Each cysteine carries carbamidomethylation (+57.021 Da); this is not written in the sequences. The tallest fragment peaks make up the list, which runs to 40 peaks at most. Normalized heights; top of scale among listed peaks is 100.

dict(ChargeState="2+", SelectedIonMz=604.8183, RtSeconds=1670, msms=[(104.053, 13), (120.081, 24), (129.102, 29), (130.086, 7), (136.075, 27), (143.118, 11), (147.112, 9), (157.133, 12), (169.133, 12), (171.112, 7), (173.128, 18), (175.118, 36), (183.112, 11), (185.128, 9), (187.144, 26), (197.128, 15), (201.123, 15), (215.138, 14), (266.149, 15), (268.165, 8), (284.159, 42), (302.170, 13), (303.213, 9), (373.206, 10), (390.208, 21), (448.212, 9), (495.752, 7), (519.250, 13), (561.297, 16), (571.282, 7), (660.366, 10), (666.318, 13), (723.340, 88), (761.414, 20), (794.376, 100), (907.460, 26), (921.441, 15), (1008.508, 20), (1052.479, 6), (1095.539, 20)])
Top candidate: ISTLAGFEGGTR, 99%
PTMs: none
Theoretical neutral mass: 1207.6197 Da
Error: +1.9 ppm
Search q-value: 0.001
Measured neutral mass: 1207.622 Da
Labelled peaks: imm. F at 120.081 | int. LA-CO at 157.133 | a2 at 173.128 | y1 at 175.118 | b2-H2O at 183.112 | int. LA at 185.128 | int. TL-CO at 187.144 | int. TL-H2O at 197.128 | b2 at 201.123 | int. TL at 215.138 | b3-H2O at 284.159 | b3 at 302.170 | int. STLA at 373.206 | y4 at 390.208 | y10-H2O 2+ at 495.752 | y5 at 519.250 | y6 at 666.318 | y7 at 723.340 | y8 at 794.376 | y9 at 907.460 | y10 at 1008.508 | y11 at 1095.539

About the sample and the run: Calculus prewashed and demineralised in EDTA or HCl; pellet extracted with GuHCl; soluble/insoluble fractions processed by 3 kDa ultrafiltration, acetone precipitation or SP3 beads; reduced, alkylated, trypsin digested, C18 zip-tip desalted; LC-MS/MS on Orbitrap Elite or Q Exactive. Conditions of this sample: organism: Homo sapiens; material: ancient dental calculus; protein fraction: insoluble (GuHCl). Digestion protease: trypsin.